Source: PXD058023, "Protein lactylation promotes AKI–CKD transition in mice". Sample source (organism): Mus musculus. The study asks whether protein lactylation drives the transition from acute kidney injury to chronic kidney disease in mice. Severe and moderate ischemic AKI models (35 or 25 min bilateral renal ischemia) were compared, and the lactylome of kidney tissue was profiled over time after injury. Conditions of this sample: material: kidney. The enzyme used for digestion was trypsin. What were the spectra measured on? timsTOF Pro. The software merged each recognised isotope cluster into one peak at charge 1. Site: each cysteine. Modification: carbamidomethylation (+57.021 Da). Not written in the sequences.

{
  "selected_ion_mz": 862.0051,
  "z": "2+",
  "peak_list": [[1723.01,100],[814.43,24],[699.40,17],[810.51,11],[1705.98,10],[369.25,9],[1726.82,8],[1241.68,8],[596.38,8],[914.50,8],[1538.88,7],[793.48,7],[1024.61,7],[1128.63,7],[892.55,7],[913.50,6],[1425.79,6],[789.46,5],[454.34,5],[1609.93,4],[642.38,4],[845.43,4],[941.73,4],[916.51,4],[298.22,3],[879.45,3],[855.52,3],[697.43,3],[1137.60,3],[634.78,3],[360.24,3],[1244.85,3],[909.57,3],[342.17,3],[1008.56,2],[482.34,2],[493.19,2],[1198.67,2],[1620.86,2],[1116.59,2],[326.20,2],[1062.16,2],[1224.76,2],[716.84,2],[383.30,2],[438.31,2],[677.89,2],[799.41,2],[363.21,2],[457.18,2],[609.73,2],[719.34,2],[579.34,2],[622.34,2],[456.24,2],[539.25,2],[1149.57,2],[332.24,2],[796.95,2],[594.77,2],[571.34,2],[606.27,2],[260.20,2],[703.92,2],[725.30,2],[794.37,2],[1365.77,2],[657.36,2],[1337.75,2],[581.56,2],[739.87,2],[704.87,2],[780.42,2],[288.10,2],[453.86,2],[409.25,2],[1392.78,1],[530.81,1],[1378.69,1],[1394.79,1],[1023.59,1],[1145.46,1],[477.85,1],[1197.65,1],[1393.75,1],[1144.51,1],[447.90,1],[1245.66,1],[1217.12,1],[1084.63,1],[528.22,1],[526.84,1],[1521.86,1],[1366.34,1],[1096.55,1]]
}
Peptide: IALALNK(+86.04)VDGPDVALK (confidence 90%)
PTMs: hydroxyisobutyrylation on K7 | Calculated mass: 1721.9927 Da | Explained intensity: 59% | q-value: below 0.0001 | Species: Mus musculus | Measured neutral mass: 1721.996 Da
Explained peaks:
y(2) 260.20
b(4) 369.25
a(5) 454.34
b(5) 482.34
b(6) 596.38
y(6) 642.38
y(12)^2+ 677.89
y(7) 699.40
b(7)-NH3 793.48
y(15)-NH3^2+ 796.95
b(7) 810.51
y(8) 814.43
b(8)-NH3 892.55
b(8) 909.57
y(9) 913.50
b(9) 1024.61
y(11) 1241.68
y(12)-NH3 1337.75
b(13) 1392.78
y(13) 1425.79
y(14)-NH3 1521.86
y(14) 1538.88
y(15) 1609.93
precursor 1723.01